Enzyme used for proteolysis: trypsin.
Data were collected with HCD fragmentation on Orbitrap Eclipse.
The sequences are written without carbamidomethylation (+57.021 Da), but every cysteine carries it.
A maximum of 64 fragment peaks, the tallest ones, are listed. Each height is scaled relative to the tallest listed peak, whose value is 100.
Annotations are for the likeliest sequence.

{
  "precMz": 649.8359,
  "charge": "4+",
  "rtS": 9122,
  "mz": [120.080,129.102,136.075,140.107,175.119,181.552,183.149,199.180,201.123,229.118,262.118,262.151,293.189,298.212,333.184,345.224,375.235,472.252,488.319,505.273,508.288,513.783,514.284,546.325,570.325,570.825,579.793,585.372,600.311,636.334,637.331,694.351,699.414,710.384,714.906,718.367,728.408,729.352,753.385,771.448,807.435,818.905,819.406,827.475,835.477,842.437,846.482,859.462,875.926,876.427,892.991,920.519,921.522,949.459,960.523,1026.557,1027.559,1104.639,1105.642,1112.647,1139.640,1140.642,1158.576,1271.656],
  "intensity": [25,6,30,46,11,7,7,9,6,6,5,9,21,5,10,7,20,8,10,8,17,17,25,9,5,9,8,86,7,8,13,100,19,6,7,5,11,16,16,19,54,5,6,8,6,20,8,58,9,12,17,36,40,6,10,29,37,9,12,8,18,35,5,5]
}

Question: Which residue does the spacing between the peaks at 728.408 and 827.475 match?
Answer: Peak-to-peak difference 99.067; matches valine (V), residue mass 99.068.

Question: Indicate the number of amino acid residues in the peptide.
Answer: The peptide has 22 residues.

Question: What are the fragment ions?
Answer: 175.119 is y1, 262.151 is y2, 375.235 is y3, 488.319 is y4, 585.372 is y5, 293.189 is y5++, 699.414 is y6, 846.482 is y7, 960.523 is y8, 129.102 is b2++, 728.408 is b6, 827.475 is b7, 1158.576 is b10, 579.793 is b10++, 1271.656 is b11, 636.334 is b11++, 753.385 is b13++, 818.905 is b14++, 875.926 is b15++, 949.459 is b16++, 472.252 is y8-NH3++, 876.427 is y15-H2O++, 120.080 is imm(F), 136.075 is imm(Y), 819.406 is b14++ 13C

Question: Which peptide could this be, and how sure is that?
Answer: KKGWEVVESDLYAMNFNPIISR (99%)

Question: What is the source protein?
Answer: NAD(P)H dehydrogenase [quinone] 1 (NQO1, P15559, Homo sapiens), residues 32 to 53.

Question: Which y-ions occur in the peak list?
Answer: y1, y2, y3, y4, y5, y6, y7 and y8.